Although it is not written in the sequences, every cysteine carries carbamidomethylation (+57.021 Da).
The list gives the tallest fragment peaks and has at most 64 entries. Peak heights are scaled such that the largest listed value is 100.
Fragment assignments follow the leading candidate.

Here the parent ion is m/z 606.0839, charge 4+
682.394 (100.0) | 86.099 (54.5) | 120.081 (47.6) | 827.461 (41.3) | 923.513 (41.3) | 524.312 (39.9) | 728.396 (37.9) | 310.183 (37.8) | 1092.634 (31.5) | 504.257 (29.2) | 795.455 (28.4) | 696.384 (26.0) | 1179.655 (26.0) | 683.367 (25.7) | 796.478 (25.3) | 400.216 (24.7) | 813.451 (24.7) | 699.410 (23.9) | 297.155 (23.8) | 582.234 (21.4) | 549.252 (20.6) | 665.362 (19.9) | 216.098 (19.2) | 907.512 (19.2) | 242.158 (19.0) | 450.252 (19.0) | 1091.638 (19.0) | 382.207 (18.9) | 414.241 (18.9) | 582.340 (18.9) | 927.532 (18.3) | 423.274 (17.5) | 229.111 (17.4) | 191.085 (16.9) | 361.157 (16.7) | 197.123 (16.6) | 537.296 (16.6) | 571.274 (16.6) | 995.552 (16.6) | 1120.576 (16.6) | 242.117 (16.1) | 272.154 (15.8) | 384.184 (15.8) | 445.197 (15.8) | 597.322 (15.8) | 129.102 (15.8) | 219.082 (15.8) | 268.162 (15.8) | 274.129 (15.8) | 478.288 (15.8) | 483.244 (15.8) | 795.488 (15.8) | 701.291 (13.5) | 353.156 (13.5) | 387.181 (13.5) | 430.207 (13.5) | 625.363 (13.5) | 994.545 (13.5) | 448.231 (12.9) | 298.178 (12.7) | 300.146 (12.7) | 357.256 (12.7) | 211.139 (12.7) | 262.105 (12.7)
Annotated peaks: imm(L/I) at 86.099, b9 at 827.461, y8 at 923.513, y4 at 524.312, b8 at 728.396, y7 at 795.455, internal SALQ at 400.216, internal PAQ at 297.155, y6-NH3 at 665.362, internal SAG at 216.098, y10-H2O(2+) at 537.296, y9+i at 995.552, internal SPAQ at 384.184, y1-H2O at 129.102, y5 at 625.363, y9 at 994.545
First choice: ISALQSAGVVVSMSPAQLGTTIYK
P(correct): 0.90
Lower-ranked matches: none close
Modifications: none
Formula: C107H181N27O34S
Calculated monoisotopic mass: 2420.2985 Da
Matched intensity: 30%
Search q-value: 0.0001
Protein's organism: Homo sapiens

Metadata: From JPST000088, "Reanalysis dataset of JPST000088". Derived from Homo sapiens. Digestion of the proteins employed trypsin. Spectra from TripleTOF 5600.